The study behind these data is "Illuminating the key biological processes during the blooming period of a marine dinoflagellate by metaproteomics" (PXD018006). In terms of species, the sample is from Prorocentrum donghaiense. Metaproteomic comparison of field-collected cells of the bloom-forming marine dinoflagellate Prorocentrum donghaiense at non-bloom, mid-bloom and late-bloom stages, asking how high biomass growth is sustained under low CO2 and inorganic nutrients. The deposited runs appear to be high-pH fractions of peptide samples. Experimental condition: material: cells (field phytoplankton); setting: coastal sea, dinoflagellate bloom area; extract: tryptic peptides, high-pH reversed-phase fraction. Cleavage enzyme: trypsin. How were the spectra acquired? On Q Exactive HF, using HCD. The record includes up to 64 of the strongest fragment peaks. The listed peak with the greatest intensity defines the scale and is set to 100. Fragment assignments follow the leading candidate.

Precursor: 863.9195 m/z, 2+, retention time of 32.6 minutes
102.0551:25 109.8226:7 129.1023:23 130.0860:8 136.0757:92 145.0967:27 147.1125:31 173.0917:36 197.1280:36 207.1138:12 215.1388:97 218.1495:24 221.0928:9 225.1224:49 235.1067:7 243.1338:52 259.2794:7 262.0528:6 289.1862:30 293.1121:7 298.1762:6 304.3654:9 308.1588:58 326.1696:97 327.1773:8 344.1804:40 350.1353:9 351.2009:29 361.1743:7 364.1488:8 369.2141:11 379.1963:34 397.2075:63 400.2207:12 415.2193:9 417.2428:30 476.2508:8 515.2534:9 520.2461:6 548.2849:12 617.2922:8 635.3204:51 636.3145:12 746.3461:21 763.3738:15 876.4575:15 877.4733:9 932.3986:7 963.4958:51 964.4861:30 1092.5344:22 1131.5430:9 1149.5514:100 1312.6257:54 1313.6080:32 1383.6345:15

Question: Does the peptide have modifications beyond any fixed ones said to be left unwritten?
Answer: No modification to report.

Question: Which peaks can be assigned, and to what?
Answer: a1 = 102.0551 | y1-H2O = 129.1023 | y1-NH3 = 130.0860 | immonium Y = 136.0757 | int TA-CO = 145.0967 | y1 = 147.1125 | int TA = 173.0917 | int AY-CO = 207.1138 | a2 = 215.1388 | y2 = 218.1495 | int YG = 221.0928 | b2-H2O = 225.1224 | int AY = 235.1067 | b2 = 243.1338 | y3 = 289.1862 | b3-H2O = 326.1696 | b3 = 344.1804 | int YGE = 350.1353 | b4-H2O = 397.2075 | y4-NH3 = 400.2207 | b4 = 415.2193 | y4 = 417.2428 | y5 = 548.2849 | b6-H2O = 617.2922 | y6 = 635.3204 | y7 = 763.3738 | y8 = 876.4575 | y9 = 963.4958 | y11-H2O = 1131.5430 | y11 = 1149.5514 | y12 = 1312.6257

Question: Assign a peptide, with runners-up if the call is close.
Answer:
1. ELTAYGESLQSMQAAK	secure, 99%